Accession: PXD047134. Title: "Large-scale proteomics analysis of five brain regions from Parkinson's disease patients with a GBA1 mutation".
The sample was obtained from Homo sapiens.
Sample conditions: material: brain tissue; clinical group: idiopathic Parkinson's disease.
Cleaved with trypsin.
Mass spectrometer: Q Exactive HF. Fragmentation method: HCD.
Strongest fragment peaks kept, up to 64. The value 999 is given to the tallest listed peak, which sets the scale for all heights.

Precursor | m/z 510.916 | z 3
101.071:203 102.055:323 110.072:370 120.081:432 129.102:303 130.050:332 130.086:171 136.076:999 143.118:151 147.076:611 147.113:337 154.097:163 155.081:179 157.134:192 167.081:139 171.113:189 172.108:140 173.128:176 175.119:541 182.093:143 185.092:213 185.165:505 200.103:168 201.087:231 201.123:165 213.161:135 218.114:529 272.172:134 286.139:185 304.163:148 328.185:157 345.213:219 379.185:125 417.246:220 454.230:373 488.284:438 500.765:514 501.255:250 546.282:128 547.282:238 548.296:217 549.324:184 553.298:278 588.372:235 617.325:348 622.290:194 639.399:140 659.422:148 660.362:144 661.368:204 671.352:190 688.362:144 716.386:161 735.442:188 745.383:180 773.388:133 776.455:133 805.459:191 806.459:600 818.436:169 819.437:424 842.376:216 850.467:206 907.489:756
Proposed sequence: VDLVDESGYVSGYK
Posterior probability: 0.90
Other contenders: none found
Modified residues: none | Chemical formula: C68H103N15O25 | Calculated monoisotopic mass: 1529.7250 Da | From protein: Tubulin polymerization-promoting protein (TPPP, O94811) | Position in protein: 193-206
Ion assignments: {"immonium E": 102.055, "y1-H2O": 129.102, "y1-NH3": 130.086, "immonium Y": 136.076, "y2-NH3 2+": 147.076, "y1": 147.113, "b3": 328.185, "y4": 454.230, "y5": 553.298, "y7": 773.388}
Likely also present: IGDFGLATVK [z=2] - b2 171.113, b3 286.139, y6 588.372, y7 735.442, y8 850.467, y9 907.489